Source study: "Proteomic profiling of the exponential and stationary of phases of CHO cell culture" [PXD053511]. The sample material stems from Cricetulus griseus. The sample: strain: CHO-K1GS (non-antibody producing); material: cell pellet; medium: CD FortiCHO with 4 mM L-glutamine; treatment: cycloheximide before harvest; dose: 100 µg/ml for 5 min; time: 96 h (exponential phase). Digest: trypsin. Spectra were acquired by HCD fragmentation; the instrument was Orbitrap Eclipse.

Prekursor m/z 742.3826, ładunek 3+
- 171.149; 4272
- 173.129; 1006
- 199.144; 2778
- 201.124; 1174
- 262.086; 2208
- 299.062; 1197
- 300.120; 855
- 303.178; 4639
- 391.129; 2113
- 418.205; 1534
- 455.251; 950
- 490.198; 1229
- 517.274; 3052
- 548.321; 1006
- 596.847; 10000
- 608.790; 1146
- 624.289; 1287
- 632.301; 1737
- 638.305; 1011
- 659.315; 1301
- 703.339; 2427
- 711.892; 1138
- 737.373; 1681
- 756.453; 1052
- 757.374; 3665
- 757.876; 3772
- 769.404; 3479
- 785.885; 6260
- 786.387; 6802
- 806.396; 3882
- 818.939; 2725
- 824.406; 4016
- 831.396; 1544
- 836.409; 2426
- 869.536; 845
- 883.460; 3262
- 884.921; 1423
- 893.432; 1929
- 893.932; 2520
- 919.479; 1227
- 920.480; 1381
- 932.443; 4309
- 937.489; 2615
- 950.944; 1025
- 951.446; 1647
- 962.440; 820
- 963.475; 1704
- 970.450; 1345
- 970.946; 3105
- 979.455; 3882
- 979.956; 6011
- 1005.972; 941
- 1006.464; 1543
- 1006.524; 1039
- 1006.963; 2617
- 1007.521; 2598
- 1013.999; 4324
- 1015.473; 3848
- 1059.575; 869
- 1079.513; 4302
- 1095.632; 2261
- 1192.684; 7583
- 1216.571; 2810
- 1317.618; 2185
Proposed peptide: VVTC(+57.02)EVDTEPPELGRPLWK
Confidence in the match: confident, 99%
Elemental formula: C99H157N25O31S; Precursor error: +2.8 ppm; Matched intensity: 30%; Bond coverage: 10 of 18; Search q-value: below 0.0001; Source protein: Catechol O-methyltransferase domain-containing protein 1 (Comtd1, G3GWR3); Protein's organism: Cricetulus griseus; Precursor neutral mass: 2224.126 Da
Matched peaks:
171.149: a2
199.144: b2
391.129: internal TC(+57.02)E
490.198: internal VTC(+57.02)E
548.321: y9^2+
596.847: y10^2+
711.892: y12^2+
756.453: y6
769.404: y13^2+
818.939: y14^2+
869.536: y7
883.460: y15^2+
963.475: y16^2+
1013.999: y17^2+
1095.632: y9
1192.684: y10
Apparently also in the isolation window: APHNGFLSLAGDNTGPVTHFTQADVDAGR (4+), giving y3 303.178, y4 418.205, y5 517.274, b6 624.289, y6 632.301, y7 703.339, b7 737.373, b8 824.406, y8 831.396, y9 932.443, b9 937.489, y10 1079.513, y11 1216.571, y12 1317.618